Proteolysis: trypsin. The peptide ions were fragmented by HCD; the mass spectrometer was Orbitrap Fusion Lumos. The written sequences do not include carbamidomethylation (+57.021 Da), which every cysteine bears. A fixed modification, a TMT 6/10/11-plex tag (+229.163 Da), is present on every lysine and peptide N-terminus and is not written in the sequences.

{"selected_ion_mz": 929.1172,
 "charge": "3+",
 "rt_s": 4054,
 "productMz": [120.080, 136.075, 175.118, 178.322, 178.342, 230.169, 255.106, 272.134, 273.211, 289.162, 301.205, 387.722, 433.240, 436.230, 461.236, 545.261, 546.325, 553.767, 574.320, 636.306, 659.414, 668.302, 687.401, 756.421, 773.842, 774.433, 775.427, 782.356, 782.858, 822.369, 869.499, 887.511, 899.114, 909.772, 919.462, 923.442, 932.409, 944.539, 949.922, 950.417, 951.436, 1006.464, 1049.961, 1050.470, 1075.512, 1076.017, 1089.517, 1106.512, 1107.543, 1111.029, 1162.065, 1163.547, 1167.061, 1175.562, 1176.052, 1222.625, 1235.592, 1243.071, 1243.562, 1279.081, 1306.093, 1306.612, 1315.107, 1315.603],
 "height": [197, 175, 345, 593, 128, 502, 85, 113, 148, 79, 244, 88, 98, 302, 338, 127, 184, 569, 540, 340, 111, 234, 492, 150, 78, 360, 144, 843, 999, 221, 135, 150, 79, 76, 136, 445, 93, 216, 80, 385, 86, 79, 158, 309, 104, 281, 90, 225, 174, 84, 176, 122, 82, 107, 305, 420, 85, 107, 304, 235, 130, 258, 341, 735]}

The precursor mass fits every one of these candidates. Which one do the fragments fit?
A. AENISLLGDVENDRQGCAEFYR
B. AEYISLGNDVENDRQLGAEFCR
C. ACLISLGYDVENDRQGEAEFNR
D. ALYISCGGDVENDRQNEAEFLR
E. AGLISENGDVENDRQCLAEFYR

C, that is, ACLISLGYDVENDRQGEAEFNR. Totals of matched b and y ions: 5 for A, 4 for B, 26 for C, 6 for D and 4 for E.

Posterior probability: 0.99
Peak annotations:
m/z 782.858: y13²⁺ isotope
m/z 782.356: y13²⁺
m/z 553.767: y9²⁺
m/z 574.320: b3
m/z 230.169: cleaved tag
m/z 687.401: b4
m/z 923.442: precursor-NH3³⁺
m/z 1222.625: b9
m/z 950.417: y8
m/z 774.433: b5
m/z 175.118: y1
m/z 636.306: y5
m/z 461.236: b2
m/z 1050.470: y18²⁺ isotope
m/z 1243.562: y21²⁺ isotope
m/z 436.230: y3
m/z 301.205: b1
m/z 668.302: y11²⁺
m/z 1106.512: y9
m/z 822.369: y7
m/z 944.539: b7
m/z 120.080: imm F
m/z 546.325: a3
m/z 136.075: imm Y
m/z 1049.961: y18²⁺
m/z 887.511: b6
m/z 756.421: b5-H2O
m/z 273.211: a1
m/z 869.499: b6-H2O
m/z 1306.093: b21²⁺
m/z 545.261: y9-NH3²⁺
m/z 272.134: y2-NH3
m/z 1175.562: b19²⁺
m/z 1243.071: y21²⁺
m/z 1075.512: b17²⁺
m/z 433.240: a2
m/z 932.409: y8-H2O
m/z 1089.517: y9-NH3
m/z 1111.029: b18²⁺
m/z 1167.061: b19-NH3²⁺
m/z 949.922: y16²⁺
m/z 289.162: y2
m/z 1006.464: y17²⁺
m/z 773.842: y13-NH3²⁺